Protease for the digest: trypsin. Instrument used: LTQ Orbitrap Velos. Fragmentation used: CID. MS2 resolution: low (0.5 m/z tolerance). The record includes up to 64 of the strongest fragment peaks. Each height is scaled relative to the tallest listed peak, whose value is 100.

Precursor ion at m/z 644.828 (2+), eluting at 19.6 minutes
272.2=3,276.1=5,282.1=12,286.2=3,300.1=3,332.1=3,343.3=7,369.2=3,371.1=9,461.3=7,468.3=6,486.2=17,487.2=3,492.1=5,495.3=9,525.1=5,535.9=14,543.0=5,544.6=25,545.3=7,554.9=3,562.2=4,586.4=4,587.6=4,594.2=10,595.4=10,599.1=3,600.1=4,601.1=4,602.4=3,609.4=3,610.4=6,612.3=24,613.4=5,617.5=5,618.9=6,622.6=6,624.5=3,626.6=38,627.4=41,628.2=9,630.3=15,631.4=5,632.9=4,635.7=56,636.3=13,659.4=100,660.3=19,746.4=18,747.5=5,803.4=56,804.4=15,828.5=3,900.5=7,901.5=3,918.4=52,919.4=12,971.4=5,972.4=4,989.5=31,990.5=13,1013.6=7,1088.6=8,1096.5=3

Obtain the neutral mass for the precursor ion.
Taking the proton mass 1.00728 off the m/z and then multiplying by 2 gives 1287.641 Da.

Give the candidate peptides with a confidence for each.
VTVADGSPTGQTR (very high, 99%)

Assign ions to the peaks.
272.2 = a3 | 276.1 = y2 | 282.1 = b3-H2O | 300.1 = b3 | 343.3 = a4 | 371.1 = b4 | 461.3 = y4 | 468.3 = b5-H2O | 486.2 = b5 | 487.2 = b5 iso1 | 495.3 = y10^2+ | 535.9 = y11-H2O^2+ | 544.6 = y11^2+ | 562.2 = y5 | 612.3 = b7-H2O | 613.4 = b7-H2O iso1 | 630.3 = b7 | 631.4 = b7 iso1 | 635.7 = p-H2O^2+ | 659.4 = y6 | 660.3 = y6 iso1 | 746.4 = y7 | 747.5 = y7 iso1 | 803.4 = y8 | 804.4 = y8 iso1 | 828.5 = b9 | 900.5 = y9-H2O | 918.4 = y9 | 919.4 = y9 iso1 | 971.4 = y10-H2O | 989.5 = y10 | 990.5 = y10 iso1 | 1013.6 = b11 | 1088.6 = y11 | 1096.5 = b12-H2O